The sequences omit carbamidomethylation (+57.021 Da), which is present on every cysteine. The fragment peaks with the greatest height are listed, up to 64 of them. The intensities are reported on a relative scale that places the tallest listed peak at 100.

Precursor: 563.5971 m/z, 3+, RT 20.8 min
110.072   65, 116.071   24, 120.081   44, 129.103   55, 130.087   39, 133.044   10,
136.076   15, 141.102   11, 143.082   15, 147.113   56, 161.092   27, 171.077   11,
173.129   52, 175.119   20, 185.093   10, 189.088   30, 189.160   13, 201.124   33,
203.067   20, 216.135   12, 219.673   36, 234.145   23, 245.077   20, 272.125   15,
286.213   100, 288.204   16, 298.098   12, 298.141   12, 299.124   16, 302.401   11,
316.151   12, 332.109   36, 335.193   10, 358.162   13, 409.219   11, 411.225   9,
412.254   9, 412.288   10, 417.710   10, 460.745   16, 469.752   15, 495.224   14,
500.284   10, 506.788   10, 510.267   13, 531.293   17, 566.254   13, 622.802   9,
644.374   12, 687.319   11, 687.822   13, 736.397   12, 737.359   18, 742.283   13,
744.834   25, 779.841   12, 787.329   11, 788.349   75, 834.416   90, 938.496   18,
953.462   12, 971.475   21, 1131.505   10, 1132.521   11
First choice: ISDELCHPK(gg)CTSK 99%
Elemental formula: C68H113N21O25S2
Theoretical neutral mass: 1687.7658 Da
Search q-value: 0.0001
Precursor neutral mass: 1687.769 Da
Fragment ions:
147.113  y1
234.145  y2
335.193  y3
495.224  y4
737.359  y5
834.416  y6
417.710  y6++
971.475  y7
1131.505  y8
566.254  y8++
622.802  y9++
687.319  y10++
744.834  y11++
788.349  y12++
201.124  b2
316.151  b3
129.103  y1-H2O
130.087  y1-NH3
216.135  y2-H2O
953.462  y7-H2O
779.841  y12-NH3++
298.141  b3-H2O
173.129  a2
161.092  int. TS-CO
171.077  int. TS-H2O
189.088  int. TS
203.067  int. SD
245.077  int. DE
298.098  int. CH
332.109  int. SDE
358.162  int. DEL
110.072  imm(H)
133.044  imm(C(cam))
687.822  y10++ isotope

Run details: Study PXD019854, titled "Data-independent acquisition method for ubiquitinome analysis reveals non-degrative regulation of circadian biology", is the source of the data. organism=Homo sapiens. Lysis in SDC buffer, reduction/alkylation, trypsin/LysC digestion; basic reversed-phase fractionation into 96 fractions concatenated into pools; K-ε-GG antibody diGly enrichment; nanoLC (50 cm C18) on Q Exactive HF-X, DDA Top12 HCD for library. Sample details: strain: U2OS; material: cells; treatment: MG132 (proteasome inhibitor); dose: 10 µM; time: 4 h; medium: DMEM with 10% fetal bovine serum; extract: diGly (K-ε-GG) antibody enrichment; fraction: pool P1. Peptides were produced with trypsin as the protease. The data were collected using HCD fragmentation.